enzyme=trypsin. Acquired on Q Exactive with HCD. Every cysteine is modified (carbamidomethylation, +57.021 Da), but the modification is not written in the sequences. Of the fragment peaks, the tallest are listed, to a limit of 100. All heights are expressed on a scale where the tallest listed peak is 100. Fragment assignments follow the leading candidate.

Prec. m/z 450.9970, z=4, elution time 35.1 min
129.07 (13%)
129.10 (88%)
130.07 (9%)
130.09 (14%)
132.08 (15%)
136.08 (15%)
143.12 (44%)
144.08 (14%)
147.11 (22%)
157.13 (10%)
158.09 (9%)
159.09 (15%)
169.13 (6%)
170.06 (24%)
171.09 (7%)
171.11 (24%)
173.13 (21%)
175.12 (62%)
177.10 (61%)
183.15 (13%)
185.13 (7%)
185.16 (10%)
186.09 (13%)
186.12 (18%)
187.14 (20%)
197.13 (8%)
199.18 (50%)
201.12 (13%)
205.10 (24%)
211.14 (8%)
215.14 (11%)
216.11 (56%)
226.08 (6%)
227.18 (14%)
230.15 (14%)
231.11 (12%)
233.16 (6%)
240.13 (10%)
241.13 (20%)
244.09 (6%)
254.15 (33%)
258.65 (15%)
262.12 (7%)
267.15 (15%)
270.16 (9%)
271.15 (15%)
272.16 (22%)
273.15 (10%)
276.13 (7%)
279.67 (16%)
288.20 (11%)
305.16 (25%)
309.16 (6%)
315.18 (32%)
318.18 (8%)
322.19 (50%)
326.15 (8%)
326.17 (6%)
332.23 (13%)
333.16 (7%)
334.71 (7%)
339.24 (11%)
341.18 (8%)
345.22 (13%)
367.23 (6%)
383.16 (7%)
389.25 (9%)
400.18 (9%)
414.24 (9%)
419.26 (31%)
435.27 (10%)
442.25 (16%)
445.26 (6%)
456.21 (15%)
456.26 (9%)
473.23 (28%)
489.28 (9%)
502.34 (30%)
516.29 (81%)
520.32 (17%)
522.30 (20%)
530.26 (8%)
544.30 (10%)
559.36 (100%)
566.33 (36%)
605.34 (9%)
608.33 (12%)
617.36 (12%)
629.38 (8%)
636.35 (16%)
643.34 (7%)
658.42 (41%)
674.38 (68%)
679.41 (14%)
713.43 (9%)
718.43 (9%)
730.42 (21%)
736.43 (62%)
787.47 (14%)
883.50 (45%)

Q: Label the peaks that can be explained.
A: y1 at 147.11 | y3 at 332.23 | y4 at 419.26 | y5 at 566.33 | y6 at 679.41 | y7 at 736.43 | y8 at 883.50 | y8 2+ at 442.25 | y10 2+ at 544.30 | y12 2+ at 608.33 | b2 at 230.15 | b4 at 473.23 | b6 at 643.34 | y1-H2O at 129.10 | y1-NH3 at 130.09 | y7-H2O at 718.43 | b3-H2O at 341.18 | b4-NH3 at 456.21

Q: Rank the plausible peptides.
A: TKENIGAGFFGLFSGKK 0.99